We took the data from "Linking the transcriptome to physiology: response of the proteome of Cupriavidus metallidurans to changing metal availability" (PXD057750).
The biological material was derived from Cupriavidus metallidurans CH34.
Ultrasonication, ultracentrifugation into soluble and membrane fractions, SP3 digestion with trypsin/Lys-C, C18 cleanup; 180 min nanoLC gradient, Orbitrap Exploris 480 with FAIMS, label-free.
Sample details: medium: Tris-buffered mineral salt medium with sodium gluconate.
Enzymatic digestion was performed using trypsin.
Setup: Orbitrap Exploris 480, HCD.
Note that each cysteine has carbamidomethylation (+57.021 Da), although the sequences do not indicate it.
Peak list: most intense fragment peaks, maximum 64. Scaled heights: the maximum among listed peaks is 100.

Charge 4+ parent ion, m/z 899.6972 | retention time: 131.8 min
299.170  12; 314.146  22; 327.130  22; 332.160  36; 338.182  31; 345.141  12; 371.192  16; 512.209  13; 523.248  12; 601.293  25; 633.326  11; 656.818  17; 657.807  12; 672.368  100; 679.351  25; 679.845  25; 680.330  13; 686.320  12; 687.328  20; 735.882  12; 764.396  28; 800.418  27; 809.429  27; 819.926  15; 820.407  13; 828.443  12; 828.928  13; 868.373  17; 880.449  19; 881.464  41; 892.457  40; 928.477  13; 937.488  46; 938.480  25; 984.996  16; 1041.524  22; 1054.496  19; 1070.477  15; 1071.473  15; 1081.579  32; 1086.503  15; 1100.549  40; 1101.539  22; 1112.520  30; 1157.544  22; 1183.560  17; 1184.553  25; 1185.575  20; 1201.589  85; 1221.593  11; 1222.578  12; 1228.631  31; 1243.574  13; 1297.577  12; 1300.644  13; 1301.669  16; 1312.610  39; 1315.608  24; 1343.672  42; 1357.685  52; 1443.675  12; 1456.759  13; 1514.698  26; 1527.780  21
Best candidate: TVMIGDTTHDLQMAINAGAQGLGVTYGAHPAESLR (confident, 99%)
Mods: none; Chemical formula: C153H247N45O51S2; Bond coverage: 19 of 34; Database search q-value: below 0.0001; Protein's organism: Cupriavidus metallidurans; Neutral mass: 3594.760 Da
Peak labels:
y6 672.37
y11 1201.59
y13 1357.69
y9 937.49
y10 1100.55
y18++ 892.46
b12 1312.61
b3 332.16
y15++ 764.40
y7 809.43
b14 1514.70
b11 1184.55
y13++ 679.35
y11++ 601.29
int(NAGA) 314.15
y21++ 1041.52
y15 1527.78
y8 880.45
b21-H2O++ 1054.50
b12++ 656.82
y20++ 985.00
y16-NH3++ 819.93
b10 1071.47
y12 1300.64
b13 1443.68
int(AIN) 299.17
y16++ 828.44
y14++ 735.88